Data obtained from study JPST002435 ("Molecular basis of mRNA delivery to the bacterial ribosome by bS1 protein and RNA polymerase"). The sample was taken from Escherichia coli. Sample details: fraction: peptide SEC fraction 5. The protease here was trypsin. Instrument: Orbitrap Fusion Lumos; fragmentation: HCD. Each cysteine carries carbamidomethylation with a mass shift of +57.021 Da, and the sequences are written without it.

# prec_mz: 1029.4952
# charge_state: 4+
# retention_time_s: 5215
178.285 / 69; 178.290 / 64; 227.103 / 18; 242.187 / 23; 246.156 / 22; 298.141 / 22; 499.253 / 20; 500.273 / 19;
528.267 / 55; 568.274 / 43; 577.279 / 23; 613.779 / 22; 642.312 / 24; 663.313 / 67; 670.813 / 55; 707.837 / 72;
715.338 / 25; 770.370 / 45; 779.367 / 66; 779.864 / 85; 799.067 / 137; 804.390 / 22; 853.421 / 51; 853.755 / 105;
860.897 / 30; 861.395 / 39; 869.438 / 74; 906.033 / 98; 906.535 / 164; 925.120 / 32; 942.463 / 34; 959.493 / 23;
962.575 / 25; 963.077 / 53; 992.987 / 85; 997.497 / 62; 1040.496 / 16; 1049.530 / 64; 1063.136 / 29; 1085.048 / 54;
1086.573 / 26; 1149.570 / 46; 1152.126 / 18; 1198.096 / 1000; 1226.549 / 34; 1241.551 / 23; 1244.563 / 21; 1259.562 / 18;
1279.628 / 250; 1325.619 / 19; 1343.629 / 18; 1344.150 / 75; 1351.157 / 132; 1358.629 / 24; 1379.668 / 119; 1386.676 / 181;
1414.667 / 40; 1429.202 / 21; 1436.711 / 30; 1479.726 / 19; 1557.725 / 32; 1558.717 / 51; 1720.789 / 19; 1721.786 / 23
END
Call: IEDGINQVQCSVAE(me)YPEAITYLLEQYDRVEAEEAR [0.90]
Modifications: methylation on E14
Chemical formula: C178H276N46O64S
Monoisotopic mass: 4113.9477 Da
Explained intensity: 66%
Cleavages seen: 19 of 34
Source protein: RNA polymerase sigma factor RpoD (rpoD, P00579)
Location: 123-157
Protein's organism: Escherichia coli
Neutral mass: 4113.952 Da
Order not shown by the fragments: I1-I5, Y21-L22, L23-D27, R28-E33, A34-R35
Fragment annotation: 1198.096: y20 2+; 1279.628: y21 2+; 1386.676: y23 2+; 799.067: y20 3+; 1351.157: y22 2+; 853.755: y21 3+ iso1; 992.987: y16 2+; 869.438: b8; 1049.530: y17 2+; 997.497: b9; 528.267: b5; 1085.048: y18 2+; 853.421: y21 3+; 1558.717: b14 iso1; 1149.570: y19 2+; 770.370: b7; 1414.667: b13; 942.463: y15 2+; 1226.549: b11-H2O; 1557.725: b14; 642.312: b6; 959.493: y8; 1721.786: b15 iso1; 298.141: internal-PEA; 804.390: y13 2+; 246.156: y2; 1244.563: b11; 1720.789: b15; 1479.726: y25 2+; 500.273: a5; 1325.619: b12-H2O; 1343.629: b12; 227.103: internal-PE